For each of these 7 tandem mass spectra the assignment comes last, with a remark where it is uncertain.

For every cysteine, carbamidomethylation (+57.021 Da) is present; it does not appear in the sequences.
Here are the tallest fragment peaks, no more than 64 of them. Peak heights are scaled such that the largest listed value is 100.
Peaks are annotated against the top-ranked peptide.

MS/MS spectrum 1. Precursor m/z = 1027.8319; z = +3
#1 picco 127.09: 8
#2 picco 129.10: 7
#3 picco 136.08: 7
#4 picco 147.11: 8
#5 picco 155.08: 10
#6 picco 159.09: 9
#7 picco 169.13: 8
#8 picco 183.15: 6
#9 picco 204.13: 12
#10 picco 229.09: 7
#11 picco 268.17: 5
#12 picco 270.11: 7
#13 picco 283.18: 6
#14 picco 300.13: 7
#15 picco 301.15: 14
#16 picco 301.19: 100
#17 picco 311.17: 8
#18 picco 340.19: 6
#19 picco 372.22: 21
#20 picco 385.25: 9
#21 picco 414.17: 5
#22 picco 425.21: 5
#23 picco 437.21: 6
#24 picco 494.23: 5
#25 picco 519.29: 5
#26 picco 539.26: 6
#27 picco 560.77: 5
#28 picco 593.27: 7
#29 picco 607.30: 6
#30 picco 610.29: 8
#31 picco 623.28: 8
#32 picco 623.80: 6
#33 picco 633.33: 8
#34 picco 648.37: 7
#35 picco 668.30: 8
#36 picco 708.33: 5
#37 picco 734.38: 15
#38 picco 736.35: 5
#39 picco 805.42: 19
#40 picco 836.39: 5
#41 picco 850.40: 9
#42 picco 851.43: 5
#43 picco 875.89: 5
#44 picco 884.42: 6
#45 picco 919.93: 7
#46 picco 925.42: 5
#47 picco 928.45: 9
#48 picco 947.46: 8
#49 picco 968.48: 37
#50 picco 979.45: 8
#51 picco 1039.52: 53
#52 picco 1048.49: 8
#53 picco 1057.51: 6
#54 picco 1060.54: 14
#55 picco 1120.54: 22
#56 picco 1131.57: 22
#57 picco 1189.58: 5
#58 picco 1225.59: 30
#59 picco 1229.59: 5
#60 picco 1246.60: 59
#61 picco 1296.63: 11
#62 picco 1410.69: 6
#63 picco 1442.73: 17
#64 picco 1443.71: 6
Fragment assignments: [(147.11, "y1+ +K"), (204.13, "y2+ +G"), (301.19, "y3+ +P"), (372.22, "y4+ +A"), (519.29, "y5+ +F"), (633.33, "y6+ +N"), (734.38, "y7+ +T"), (805.42, "y8+ +A"), (968.48, "y9+ +Y"), (1039.52, "y10+ +A"), (1225.59, "y11+ +W"), (1296.63, "y12+ +A"), (1410.69, "y13+ +N"), (155.08, "b2+ +GP"), (268.17, "b3+ +I"), (947.46, "b9+"), (1060.54, "b10+ +L"), (1131.57, "b11+ +A"), (1246.60, "b12+ +D"), (623.80, "b12++"), (1442.73, "b14+ +PV"), (928.45, "b18++"), (129.10, "y1-H2O+"), (283.18, "y3-H2O+"), (494.23, "b5-NH3+"), (1229.59, "b12-NH3+"), (884.42, "b17-NH3++"), (919.93, "b18-NH3++"), (1048.49, "b20-NH3++"), (127.09, "a2+"), (229.09, "internal-NN"), (300.13, "internal-NNA"), (311.17, "internal-PVN"), (340.19, "internal-PIE"), (414.17, "internal-NNNA"), (425.21, "internal-PVNN"), (437.21, "internal-LADH"), (610.29, "internal-PVNNNA"), (136.08, "Y immonium"), (159.09, "W immonium")]
Assignment: GPIENLADHLADPVNNNAWAYATNFAPGK as its M+1 isotope [60%]; else GPIENLADHLADPVNN[Deamidated]NAWAYATNFAPGK [15%]; else GPIENLADHLADPVN[Deamidated]NNAWAYATNFAPGK [10%]

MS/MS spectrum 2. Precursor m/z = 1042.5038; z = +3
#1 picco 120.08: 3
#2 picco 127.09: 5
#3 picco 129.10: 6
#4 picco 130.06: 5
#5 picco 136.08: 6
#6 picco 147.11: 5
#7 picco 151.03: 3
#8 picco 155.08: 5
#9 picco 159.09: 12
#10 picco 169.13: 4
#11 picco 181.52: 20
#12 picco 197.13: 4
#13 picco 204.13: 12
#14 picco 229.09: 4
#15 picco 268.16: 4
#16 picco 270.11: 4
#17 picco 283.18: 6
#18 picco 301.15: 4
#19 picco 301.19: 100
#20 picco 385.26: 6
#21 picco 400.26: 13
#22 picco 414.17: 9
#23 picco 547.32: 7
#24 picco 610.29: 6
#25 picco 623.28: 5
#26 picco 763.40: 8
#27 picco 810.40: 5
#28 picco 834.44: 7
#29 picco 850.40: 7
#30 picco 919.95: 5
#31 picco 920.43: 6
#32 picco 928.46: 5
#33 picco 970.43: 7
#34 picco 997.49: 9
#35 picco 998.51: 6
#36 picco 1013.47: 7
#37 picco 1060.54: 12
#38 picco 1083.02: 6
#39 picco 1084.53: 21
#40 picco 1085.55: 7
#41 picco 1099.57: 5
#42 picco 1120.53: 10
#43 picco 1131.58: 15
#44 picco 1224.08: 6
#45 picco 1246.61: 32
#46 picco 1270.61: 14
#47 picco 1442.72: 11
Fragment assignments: [(147.11, "y1+ +K"), (204.13, "y2+ +G"), (301.19, "y3+ +P"), (400.26, "y4+ +V"), (547.32, "y5+ +F"), (763.40, "y7+ +TN[Deamidated]"), (834.44, "y8+ +A"), (997.49, "y9+ +Y"), (1084.53, "y10+ +S"), (1270.61, "y11+ +W"), (155.08, "b2+ +GP"), (268.16, "b3+ +L"), (810.40, "b8+"), (1060.54, "b10+ +HL"), (1131.58, "b11+ +A"), (1246.61, "b12+ +D"), (1442.72, "b14+ +PV"), (928.46, "b18++"), (129.10, "y1-H2O+"), (283.18, "y3-H2O+"), (919.95, "b18-NH3++"), (127.09, "a2+"), (169.13, "internal-PV-CO"), (197.13, "internal-PV"), (229.09, "internal-NN"), (414.17, "internal-NNNA"), (120.08, "F immonium"), (136.08, "Y immonium"), (159.09, "W immonium")]
Assignment: GPLENLADHLADPVNNNAWSYATN[Deamidated]FVPGK [95%]
Mods: deamidation on N24 | Formula: C140H205N37O45 | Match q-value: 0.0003

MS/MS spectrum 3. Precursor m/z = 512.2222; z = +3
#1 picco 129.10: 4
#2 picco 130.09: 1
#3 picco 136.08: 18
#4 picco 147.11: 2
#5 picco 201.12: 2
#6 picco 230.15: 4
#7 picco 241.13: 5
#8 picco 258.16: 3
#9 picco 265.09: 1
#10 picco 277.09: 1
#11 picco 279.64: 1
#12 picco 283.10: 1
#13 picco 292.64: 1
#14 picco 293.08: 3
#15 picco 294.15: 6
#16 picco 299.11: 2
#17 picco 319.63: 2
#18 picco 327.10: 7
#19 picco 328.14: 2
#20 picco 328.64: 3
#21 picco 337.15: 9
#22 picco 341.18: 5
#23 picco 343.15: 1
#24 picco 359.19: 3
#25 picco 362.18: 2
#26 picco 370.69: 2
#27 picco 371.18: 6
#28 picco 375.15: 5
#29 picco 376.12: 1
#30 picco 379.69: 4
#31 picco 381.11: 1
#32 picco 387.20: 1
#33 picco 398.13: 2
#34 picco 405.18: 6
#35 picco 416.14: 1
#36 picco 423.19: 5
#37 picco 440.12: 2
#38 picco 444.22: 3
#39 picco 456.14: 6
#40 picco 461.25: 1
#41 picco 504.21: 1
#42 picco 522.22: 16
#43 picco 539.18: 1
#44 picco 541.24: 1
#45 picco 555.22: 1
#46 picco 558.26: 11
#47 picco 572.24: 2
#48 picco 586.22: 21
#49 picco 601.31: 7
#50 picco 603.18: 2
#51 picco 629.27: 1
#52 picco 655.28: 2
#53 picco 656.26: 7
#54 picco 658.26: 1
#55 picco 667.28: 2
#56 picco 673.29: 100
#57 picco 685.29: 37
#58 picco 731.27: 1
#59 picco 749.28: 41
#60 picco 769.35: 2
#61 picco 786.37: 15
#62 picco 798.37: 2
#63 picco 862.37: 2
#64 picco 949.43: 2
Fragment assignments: [(147.11, "y1+ +K"), (294.15, "y2+ +M[Oxidation]"), (423.19, "y3+ +E"), (586.22, "y4+ +M[Dioxidation]"), (749.28, "y5+ +Y"), (375.15, "y5++"), (862.37, "y6+ +L"), (258.16, "b2+ +TR"), (387.20, "b3+ +E"), (444.22, "b4+ +G"), (558.26, "b5+ +N"), (279.64, "b5++"), (673.29, "b6+ +D"), (337.15, "b6++"), (786.37, "b7+ +L"), (949.43, "b8+ +Y"), (129.10, "y1-H2O+"), (130.09, "y1-NH3+"), (230.15, "y2-CH4SO+"), (359.19, "y3-CH4SO+"), (405.18, "y3-H2O+"), (522.22, "y4-CH4SO+"), (685.29, "y5-CH4SO+"), (731.27, "y5-H2O+"), (343.15, "y5-CH4SO++"), (798.37, "y6-CH4SO+"), (241.13, "b2-NH3+"), (541.24, "b5-NH3+"), (655.28, "b6-H2O+"), (656.26, "b6-NH3+"), (328.14, "b6-H2O++"), (328.64, "b6-NH3++"), (769.35, "b7-NH3+"), (265.09, "internal-M[Dioxidation]E-CO"), (277.09, "internal-EM[Oxidation]"), (293.08, "internal-M[Dioxidation]E"), (299.11, "internal-YM[Dioxidation]-CO"), (327.10, "internal-YM[Dioxidation]"), (416.14, "internal-EGND"), (440.12, "internal-M[Dioxidation]EM[Oxidation]"), (456.14, "internal-YM[Dioxidation]E"), (603.18, "internal-YM[Dioxidation]EM[Oxidation]"), (136.08, "Y immonium")]
Assignment: TREGNDLYM[Dioxidation]EM[Oxidation]K [60%]; else TREGNDIYM[Dioxidation]EM[Oxidation]K [25%]

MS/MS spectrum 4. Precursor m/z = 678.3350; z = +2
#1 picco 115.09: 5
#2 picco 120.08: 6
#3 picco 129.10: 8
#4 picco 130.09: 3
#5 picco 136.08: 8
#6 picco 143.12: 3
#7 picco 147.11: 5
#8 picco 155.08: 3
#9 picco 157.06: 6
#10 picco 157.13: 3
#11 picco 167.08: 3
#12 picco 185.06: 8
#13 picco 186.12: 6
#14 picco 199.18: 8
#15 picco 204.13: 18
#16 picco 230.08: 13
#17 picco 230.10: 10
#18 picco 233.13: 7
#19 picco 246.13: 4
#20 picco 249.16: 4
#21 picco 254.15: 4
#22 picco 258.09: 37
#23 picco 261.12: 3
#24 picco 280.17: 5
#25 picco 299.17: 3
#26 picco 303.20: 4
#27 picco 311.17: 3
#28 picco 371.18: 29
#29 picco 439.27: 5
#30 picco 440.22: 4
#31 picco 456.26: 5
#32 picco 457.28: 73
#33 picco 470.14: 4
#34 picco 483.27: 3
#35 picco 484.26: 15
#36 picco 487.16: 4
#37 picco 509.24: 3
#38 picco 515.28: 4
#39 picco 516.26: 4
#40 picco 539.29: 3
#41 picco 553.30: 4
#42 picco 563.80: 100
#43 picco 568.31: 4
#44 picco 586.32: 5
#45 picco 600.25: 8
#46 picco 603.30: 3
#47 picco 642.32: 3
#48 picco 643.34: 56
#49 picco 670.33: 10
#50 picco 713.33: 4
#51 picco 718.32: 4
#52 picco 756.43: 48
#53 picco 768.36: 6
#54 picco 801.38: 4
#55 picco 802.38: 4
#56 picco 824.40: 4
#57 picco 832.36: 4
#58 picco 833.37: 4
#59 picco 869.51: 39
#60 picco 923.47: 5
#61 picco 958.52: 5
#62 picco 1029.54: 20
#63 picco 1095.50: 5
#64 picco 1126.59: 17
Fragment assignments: [(147.11, "y1+ +K"), (204.13, "y2+ +G"), (303.20, "y3+ +V"), (457.28, "y5+ +PG"), (586.32, "y6+ +E"), (643.34, "y7+ +G"), (756.43, "y8+ +I"), (869.51, "y9+ +L"), (1029.54, "y10+ +C"), (515.28, "y10++"), (1126.59, "y11+ +P"), (563.80, "y11++"), (230.08, "b2+ +NN[Deamidated]"), (487.16, "b4+ +PC"), (600.25, "b5+ +L"), (713.33, "b6+ +I"), (129.10, "y1-H2O+"), (130.09, "y1-NH3+"), (186.12, "y2-H2O+"), (568.31, "y6-H2O+"), (470.14, "b4-NH3+"), (155.08, "internal-PG"), (230.10, "internal-PC-CO"), (254.15, "internal-PGV"), (258.09, "internal-PC"), (311.17, "internal-PGVG"), (371.18, "internal-PCL"), (484.26, "internal-PCLI"), (670.33, "internal-PCLIGE")]
Assignment: NN[Deamidated]PCLIGEPGVGK [55%]; else N[Deamidated]NPCLIGEPGVGK [40%]

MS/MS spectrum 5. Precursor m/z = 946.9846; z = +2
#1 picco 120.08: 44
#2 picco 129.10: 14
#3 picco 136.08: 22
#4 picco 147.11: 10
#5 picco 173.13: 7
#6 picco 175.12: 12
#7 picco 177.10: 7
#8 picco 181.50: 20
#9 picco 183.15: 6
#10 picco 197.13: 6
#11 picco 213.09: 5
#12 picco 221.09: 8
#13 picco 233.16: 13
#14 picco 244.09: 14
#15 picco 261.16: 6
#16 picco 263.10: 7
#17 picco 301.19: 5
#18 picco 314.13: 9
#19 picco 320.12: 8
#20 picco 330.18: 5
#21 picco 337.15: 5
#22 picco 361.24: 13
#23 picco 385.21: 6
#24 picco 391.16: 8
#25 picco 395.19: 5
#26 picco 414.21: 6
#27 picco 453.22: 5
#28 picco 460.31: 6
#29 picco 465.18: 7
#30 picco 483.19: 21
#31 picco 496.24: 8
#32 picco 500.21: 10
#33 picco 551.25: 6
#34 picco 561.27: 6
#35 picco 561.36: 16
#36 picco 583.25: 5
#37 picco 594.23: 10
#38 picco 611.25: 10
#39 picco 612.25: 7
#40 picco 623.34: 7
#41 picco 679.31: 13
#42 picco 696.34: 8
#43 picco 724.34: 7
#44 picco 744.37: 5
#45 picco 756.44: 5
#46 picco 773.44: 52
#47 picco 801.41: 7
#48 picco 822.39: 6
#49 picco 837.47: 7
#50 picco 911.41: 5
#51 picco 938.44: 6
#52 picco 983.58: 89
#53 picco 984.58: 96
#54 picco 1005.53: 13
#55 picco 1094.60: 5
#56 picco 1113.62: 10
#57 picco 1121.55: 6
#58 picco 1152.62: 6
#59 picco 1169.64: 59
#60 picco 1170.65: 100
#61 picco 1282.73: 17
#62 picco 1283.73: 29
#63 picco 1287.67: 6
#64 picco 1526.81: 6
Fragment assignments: [(147.11, "y1+ +K"), (361.24, "y3+ +TL"), (460.31, "y4+ +V"), (561.36, "y5+ +T"), (773.44, "y7+ +PD"), (983.58, "y9+ +PL"), (1169.64, "y11+ +GE"), (1282.73, "y12+ +I"), (221.09, "b2+ +YG"), (483.19, "b4+ +FN[Deamidated]"), (611.25, "b5+ +Q"), (724.34, "b6+ +I"), (129.10, "y1-H2O+"), (1152.62, "y11-NH3+"), (465.18, "b4-H2O+"), (594.23, "b5-NH3+"), (583.25, "a5+"), (696.34, "a6+"), (213.09, "internal-PD"), (244.09, "internal-N[Deamidated]Q"), (263.10, "internal-FN[Deamidated]"), (314.13, "internal-PDT"), (320.12, "internal-GFN[Deamidated]"), (391.16, "internal-FN[Deamidated]Q"), (120.08, "F immonium"), (136.08, "Y immonium"), (984.58, "y9+ isotope")]
Assignment: YGFN[Deamidated]QIGEPLPDTVTLK [95%]
Mods: deamidation on N4 | Formula: C87H133N19O28 | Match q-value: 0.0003

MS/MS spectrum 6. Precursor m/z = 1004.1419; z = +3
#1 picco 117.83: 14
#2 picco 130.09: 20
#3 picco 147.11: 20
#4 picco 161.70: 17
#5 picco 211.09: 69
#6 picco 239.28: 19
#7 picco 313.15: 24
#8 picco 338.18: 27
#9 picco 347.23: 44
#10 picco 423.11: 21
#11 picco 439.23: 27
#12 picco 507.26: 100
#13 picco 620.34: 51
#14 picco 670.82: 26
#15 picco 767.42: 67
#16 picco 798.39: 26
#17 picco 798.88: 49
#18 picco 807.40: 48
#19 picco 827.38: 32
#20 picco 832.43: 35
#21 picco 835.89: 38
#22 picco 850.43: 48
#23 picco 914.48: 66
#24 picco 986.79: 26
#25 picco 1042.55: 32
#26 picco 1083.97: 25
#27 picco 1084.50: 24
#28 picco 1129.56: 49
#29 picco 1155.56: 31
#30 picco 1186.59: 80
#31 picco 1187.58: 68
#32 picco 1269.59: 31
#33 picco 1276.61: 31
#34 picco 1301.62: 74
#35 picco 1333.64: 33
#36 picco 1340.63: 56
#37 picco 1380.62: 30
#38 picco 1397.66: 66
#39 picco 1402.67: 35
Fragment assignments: [(147.11, "y1+ +K"), (347.23, "y3+ +TV"), (507.26, "y4+ +C"), (620.34, "y5+ +I"), (767.42, "y6+ +F"), (914.48, "y7+ +F"), (1042.55, "y8+ +Q"), (1129.56, "y9+ +S"), (1186.59, "y10+ +G"), (1301.62, "y11+ +N[Deamidated]"), (1402.67, "y12+ +T"), (807.40, "y14++ +PN"), (835.89, "y15++ +G"), (338.18, "b3+ +LSH"), (439.23, "b4+ +T"), (850.43, "b9+"), (1084.50, "b11+ +SM[Oxidation]"), (1155.56, "b12+ +A"), (1269.59, "b13+ +N"), (1340.63, "b14+ +A"), (670.82, "b14++"), (1397.66, "b15+ +G"), (130.09, "y1-NH3+"), (798.39, "y14-H2O++"), (798.88, "y14-NH3++"), (827.38, "y15-NH3++"), (832.43, "b9-H2O+"), (1333.64, "b15-CH4SO+"), (1380.62, "b15-NH3+"), (313.15, "internal-PNT")]
Assignment: LSHTGPGTVSM[Oxidation]ANAGPNTN[Deamidated]GSQFFICTVK [95%]
Mods: oxidation on M11 and deamidation on N19 | Formula: C128H200N36O44S2 | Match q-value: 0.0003

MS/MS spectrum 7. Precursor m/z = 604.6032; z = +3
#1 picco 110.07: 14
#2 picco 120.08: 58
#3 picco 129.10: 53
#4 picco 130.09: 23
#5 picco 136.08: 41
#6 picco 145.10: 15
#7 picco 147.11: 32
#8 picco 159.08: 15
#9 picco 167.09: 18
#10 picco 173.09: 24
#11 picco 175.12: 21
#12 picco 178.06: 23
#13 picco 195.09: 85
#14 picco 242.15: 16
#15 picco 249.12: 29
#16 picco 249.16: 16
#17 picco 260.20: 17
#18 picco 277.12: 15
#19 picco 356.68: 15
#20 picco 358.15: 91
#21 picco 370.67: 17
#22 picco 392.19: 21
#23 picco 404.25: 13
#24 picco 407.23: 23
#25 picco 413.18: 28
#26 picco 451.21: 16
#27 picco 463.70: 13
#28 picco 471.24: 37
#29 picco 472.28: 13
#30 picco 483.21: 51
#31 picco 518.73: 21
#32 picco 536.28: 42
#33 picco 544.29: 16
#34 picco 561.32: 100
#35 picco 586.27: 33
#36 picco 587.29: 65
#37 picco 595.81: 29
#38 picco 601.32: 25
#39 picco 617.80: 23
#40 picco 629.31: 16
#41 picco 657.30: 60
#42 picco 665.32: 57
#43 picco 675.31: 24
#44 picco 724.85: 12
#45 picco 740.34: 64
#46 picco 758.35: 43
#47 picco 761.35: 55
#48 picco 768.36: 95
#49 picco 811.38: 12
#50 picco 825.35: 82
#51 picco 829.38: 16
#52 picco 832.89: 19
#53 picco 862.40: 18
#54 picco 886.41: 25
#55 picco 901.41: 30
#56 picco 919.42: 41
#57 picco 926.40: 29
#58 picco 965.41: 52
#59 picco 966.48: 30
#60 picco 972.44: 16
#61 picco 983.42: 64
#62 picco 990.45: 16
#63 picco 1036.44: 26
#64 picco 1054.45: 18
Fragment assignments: [(147.11, "y1+ +K"), (260.20, "y2+ +L"), (407.23, "y3+ +M[Oxidation]"), (536.28, "y4+ +E"), (665.32, "y5+ +E"), (825.35, "y6+ +C"), (413.18, "y6++"), (926.40, "y7+ +T"), (463.70, "y7++"), (983.42, "y8+ +G"), (1054.45, "y9+ +A"), (195.09, "b2+ +GH"), (358.15, "b3+ +Y"), (471.24, "b4+ +L"), (586.27, "b5+ +N[Deamidated]"), (657.30, "b6+ +A"), (758.35, "b7+ +T"), (829.38, "b8+ +A"), (886.41, "b9+ +G"), (129.10, "y1-H2O+"), (130.09, "y1-NH3+"), (472.28, "y4-CH4SO+"), (601.32, "y5-CH4SO+"), (761.35, "y6-CH4SO+"), (862.40, "y7-CH4SO+"), (919.42, "y8-CH4SO+"), (965.41, "y8-H2O+"), (483.21, "y8-H2O++"), (990.45, "y9-CH4SO+"), (1036.44, "y9-H2O+"), (518.73, "y9-H2O++"), (740.34, "b7-H2O+"), (370.67, "b7-H2O++"), (811.38, "b8-H2O+"), (167.09, "a2+"), (629.31, "a6+"), (145.10, "internal-AT-CO"), (159.08, "internal-GT"), (173.09, "internal-AT"), (110.07, "H immonium"), (136.08, "Y immonium")]
Assignment: GHYLN[Deamidated]ATAGTCEEM[Oxidation]LK [99%]
Mods: deamidation on N5 and oxidation on M14 | Formula: C75H118N20O28S2 | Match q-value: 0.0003

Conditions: The biological material was derived from Lathyrus oleraceus. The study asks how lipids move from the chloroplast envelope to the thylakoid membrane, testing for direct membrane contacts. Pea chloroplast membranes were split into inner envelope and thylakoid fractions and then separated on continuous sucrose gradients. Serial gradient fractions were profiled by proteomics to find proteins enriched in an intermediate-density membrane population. Protein digestion was performed with trypsin. For these measurements the instrument was Orbitrap Eclipse.